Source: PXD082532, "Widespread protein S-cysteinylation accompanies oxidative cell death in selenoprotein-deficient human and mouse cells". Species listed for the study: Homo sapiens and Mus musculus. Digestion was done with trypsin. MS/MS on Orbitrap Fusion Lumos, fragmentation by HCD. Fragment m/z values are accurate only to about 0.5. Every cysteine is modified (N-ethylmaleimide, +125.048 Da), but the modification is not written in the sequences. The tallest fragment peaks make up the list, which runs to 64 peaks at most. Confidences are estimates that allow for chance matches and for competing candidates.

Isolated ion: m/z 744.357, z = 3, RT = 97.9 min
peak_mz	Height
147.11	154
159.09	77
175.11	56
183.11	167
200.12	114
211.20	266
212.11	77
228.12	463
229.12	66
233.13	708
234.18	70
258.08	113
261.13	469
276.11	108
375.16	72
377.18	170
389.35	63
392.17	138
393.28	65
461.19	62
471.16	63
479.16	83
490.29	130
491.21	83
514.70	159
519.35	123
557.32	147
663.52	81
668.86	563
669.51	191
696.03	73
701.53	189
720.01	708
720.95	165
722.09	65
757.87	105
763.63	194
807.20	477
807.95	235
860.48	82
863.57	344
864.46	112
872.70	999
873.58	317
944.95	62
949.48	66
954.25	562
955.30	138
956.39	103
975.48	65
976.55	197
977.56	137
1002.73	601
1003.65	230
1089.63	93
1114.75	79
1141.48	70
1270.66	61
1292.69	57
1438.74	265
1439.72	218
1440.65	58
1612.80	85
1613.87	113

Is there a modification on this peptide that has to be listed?
Modifications to report: none.

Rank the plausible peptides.
INPYMSSPCHIEMILTEK (confidence 99%)

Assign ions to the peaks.
  147.11 y(1)
  276.11 y(2)
  377.18 y(3)
  490.29 y(4)
  863.57 y(7)
  976.55 y(8)
  557.32 y(9)^2
  1438.74 y(11)
  720.01 y(11)^2
  763.63 y(12)^2
  1612.80 y(13)
  807.20 y(13)^2
  872.70 y(14)^2
  954.25 y(15)^2
  1002.73 y(16)^2
  668.86 y(16)^3
  228.12 b(2)
  258.08 y(2)-H2O
  944.95 y(15)-H2O^2
  211.20 b(2)-NH3
  471.16 b(4)-NH3
  200.12 a(2)
  864.46 y(7) 13C
  977.56 y(8) 13C
  1439.72 y(11) 13C

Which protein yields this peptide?
Large ribosomal subunit protein uL22 (RPL17, P18621, Homo sapiens), residues 136 to 153; number of other genes with the same peptide: 2.

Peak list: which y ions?
y1, y2, y3, y4, y7, y8, y9, y11, y12, y13, y14, y15 and y16.

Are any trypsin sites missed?
No site was missed.

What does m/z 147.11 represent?
The peak at m/z 147.11 is assigned to y(1), which represents the last residue (K), charge 1+.